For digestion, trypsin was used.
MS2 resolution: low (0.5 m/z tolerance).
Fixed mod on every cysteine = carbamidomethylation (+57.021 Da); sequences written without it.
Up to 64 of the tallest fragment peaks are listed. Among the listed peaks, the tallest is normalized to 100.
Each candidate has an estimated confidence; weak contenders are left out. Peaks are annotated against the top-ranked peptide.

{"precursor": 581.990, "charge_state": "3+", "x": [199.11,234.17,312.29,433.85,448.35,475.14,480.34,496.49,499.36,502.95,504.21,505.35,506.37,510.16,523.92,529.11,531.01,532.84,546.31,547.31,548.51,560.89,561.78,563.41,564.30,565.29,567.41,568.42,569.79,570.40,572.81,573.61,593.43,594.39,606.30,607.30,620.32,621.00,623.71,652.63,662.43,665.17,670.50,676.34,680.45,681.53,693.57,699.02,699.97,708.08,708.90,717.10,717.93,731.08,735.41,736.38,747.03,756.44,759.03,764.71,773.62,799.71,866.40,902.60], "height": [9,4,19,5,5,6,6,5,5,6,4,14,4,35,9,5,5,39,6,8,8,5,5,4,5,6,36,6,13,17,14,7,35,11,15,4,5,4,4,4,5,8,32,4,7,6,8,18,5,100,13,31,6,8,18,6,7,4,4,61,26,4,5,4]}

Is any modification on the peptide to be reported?
No, none.

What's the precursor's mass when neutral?
The m/z less the proton mass (1.00728), all multiplied by 3, is 1742.948 Da.

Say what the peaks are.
[(708.08, "y14-H2O(2+)"), (532.84, "y10(2+)"), (567.41, "y11-H2O(2+)"), (593.43, "b6"), (717.10, "y14(2+)"), (773.62, "y15(2+)"), (312.29, "b3"), (735.41, "y7"), (606.30, "y6"), (505.35, "y5"), (569.79, "b11(2+)"), (594.39, "b6 13C"), (199.11, "b2"), (523.92, "y10-H2O(2+)"), (680.45, "b7"), (480.34, "b5"), (736.38, "y7 13C"), (448.35, "y4"), (866.40, "y8"), (620.32, "b12(2+)"), (662.43, "b7-H2O"), (433.85, "y8(2+)"), (506.37, "y5 13C"), (607.30, "y6 13C"), (234.17, "y2")]

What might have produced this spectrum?
VVLPALSPTMETGTISK
Conf.: secure, 99%
Not ruled out: none in contention